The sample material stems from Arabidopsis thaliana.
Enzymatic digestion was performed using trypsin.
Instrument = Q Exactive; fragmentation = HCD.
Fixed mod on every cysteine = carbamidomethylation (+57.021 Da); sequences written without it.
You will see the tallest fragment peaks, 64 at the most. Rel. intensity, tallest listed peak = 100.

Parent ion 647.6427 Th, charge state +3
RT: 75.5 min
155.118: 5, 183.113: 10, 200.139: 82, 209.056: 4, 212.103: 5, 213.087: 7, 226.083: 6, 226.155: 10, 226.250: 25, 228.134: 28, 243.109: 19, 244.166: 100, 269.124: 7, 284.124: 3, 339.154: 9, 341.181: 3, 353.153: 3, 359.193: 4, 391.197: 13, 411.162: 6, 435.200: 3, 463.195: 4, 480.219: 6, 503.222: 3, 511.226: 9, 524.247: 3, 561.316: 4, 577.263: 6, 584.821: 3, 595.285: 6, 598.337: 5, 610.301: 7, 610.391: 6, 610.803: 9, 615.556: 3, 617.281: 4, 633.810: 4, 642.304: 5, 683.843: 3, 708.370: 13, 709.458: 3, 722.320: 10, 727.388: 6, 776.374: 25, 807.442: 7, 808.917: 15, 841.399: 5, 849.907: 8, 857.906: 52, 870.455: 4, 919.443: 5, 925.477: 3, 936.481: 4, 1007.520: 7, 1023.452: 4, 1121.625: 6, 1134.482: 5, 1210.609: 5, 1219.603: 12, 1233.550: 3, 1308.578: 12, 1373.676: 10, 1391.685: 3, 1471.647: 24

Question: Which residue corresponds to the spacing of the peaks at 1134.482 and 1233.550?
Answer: Subtraction gives 99.068, which matches the residue mass of valine (V) (99.068).

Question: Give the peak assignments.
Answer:
mz,ion
226.083,b2-NH3
226.155,y2-H2O
243.109,b2
244.166,y2
269.124,int(PGN)
284.124,int(PDA)
411.162,y3
480.219,int(PGNPN)
511.226,b5
524.247,y4
561.316,y11-H3PO4++
595.285,y5
610.301,y11++
610.391,y6-H3PO4
610.803,y11++ isotope
708.370,y6
709.458,y7-H3PO4
722.320,b7
807.442,y7
841.399,y16-NH3++
849.907,y16++
936.481,y8
1007.520,y9
1121.625,y11-H3PO4
1134.482,b11
1219.603,y11
1233.550,b12

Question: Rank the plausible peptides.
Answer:
1. NQPGNPNPDAEVIALS[Phospho]PK | near certain, 99%